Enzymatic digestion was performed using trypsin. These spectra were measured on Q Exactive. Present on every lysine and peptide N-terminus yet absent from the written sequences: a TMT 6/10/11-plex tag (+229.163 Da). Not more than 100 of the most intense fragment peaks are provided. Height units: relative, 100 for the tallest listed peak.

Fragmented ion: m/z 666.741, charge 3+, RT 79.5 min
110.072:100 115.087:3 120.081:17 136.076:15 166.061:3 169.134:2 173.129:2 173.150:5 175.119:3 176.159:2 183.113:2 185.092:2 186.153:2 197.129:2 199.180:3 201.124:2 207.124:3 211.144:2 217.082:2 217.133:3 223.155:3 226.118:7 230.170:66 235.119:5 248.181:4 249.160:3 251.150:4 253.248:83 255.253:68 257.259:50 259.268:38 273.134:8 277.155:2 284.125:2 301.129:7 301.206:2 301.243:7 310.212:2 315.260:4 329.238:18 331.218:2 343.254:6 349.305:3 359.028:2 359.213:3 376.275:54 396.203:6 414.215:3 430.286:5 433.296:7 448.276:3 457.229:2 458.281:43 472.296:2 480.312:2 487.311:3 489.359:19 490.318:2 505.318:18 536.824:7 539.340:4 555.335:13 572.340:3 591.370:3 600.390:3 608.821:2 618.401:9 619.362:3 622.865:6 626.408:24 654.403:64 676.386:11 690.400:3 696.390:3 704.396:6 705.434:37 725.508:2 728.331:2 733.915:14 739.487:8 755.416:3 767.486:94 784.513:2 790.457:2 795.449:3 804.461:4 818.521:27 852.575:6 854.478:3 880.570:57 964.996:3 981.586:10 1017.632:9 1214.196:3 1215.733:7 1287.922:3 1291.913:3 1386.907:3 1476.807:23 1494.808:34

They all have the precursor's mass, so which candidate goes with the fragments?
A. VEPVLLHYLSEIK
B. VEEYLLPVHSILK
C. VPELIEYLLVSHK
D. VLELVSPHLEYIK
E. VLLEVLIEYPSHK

Answer: A
Matched b and y ions per candidate: 13 for A, 5 for B, 3 for C, 4 for D and 2 for E.

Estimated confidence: 99%
Explained peaks:
immonium H: 110.07
b5: 767.49
intact tag: 230.17
b4: 654.40
b6: 880.57
y1: 376.28
b2: 458.28
y4: 705.43
y5: 818.52
a4: 626.41
y2: 489.36
b1: 329.24
immonium Y: 136.08
b3: 555.34
y6: 981.59
y3: 618.40
b7: 1017.63
a5: 739.49
internal-HY-28: 273.13
internal-HY: 301.13
a1: 301.24
a6: 852.58
a2: 430.29
internal-LH: 251.15
internal-LH-28: 223.16
internal-YL-28: 249.16
y3-18: 600.39
internal-LHY: 414.22
internal-PVL: 310.21
internal-PV: 197.13
internal-LS: 201.12
internal-LS-18: 183.11
internal-YL: 277.16
internal-LS-28: 173.13
internal-SE: 217.08
internal-PV-28: 169.13